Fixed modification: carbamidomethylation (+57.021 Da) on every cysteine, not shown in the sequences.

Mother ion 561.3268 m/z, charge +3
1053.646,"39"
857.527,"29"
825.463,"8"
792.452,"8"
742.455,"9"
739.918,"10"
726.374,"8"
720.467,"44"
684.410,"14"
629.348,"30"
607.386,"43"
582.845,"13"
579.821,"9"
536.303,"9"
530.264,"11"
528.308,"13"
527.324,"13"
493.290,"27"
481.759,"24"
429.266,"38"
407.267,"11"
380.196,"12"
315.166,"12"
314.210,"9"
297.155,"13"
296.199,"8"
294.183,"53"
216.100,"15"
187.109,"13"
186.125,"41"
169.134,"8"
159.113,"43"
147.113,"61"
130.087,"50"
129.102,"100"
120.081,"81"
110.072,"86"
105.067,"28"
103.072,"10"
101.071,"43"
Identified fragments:
y1 147.113
y2 294.183
y3 407.267
y5 607.386
y6 720.467
y7 857.527
y7(2+) 429.266
y9 1053.646
y9(2+) 527.324
y12(2+) 684.410
y14(3+) 528.308
b2 187.109
b3 315.166
b7 726.374
b8 825.463
b9(2+) 481.759
y1-H2O 129.102
y1-NH3 130.087
y10-H2O(2+) 582.845
y13-NH3(2+) 739.918
b3-H2O 297.155
b12-H2O(2+) 629.348
a2 159.113
GK internal 186.125
SQ internal 216.100
LLS-H2O internal 296.199
LLS internal 314.210
immonium Q 101.071
immonium H 110.072
immonium F 120.081
ID: VSQGKEPVHLLSLFK
Probability: 99%
Mods: none
Chemical formula: C78H128N20O21
Calculated mass: 1680.9563 Da
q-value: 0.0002
Protein: Scinderin (SCIN, Q9Y6U3)
Position in protein: 473-487
Species: Homo sapiens
Measured neutral mass: 1680.959 Da
Order not fixed by the main ion series: G4-E6, L11-S12

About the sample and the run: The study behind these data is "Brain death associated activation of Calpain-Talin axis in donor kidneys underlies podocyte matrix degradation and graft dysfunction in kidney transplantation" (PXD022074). Derived from Homo sapiens. Protein digestion was performed with trypsin. MS used: Q Exactive HF.